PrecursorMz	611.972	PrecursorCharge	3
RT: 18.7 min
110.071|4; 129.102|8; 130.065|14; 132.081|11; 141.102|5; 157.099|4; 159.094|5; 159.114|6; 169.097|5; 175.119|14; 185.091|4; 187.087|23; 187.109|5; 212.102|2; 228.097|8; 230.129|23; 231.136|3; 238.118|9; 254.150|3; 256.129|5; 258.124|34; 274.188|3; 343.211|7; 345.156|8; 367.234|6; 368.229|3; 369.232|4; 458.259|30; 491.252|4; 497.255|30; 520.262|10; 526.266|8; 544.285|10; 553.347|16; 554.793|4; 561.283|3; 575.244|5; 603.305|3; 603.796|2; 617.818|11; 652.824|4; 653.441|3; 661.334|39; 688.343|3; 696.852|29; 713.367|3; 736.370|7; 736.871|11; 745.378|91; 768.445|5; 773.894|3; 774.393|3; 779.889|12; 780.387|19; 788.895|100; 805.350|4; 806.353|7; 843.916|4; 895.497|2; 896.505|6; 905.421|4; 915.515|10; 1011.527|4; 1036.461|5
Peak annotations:
internal-PA-CO: 141.102
internal-SP-CO: 157.099
Imm-W: 159.094
internal-PA: 169.097
y1: 175.119
internal-SP: 185.091
a2: 230.129
internal-SPA-H2O: 238.118
internal-SPA: 256.129
b2: 258.124
b3: 345.156
y8²⁺: 458.259
y14³⁺: 497.255
y15³⁺: 526.266
y10²⁺: 544.285
internal-PASFGD: 575.244
y11²⁺: 617.818
y12-NH3²⁺: 652.824
y12²⁺: 661.334
y13-NH3²⁺: 688.343
y13²⁺: 696.852
y6-NH3: 713.367
y14-H2O²⁺: 736.370
y14-NH3²⁺: 736.871
y14²⁺: 745.378
y15-H2O²⁺: 779.889
y15-NH3²⁺: 780.387
y15²⁺: 788.895
y8: 915.515
Putative peptide: AWSPASFGDGKSPSQRR
How sure: confident, 99%
Mods: none
Molecular formula: C79H120N26O25
Monoisotopic mass: 1832.8918 Da
Bond coverage: 8 of 16
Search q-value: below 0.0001
From protein: Fibronectin type-III domain-containing protein (Amuc_1593, B2ULM6)

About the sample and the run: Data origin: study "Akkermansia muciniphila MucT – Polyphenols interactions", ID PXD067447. The biological source of the sample is Akkermansia muciniphila ATCC BAA-835. Sample details: strain: MucT (ATCC BAA-835); material: cells; medium: basal medium; treatment: vehicle control; time: 21 h. The proteins underwent trypsin digestion. MS2 spectra: HCD, acquired on Orbitrap Exploris 480.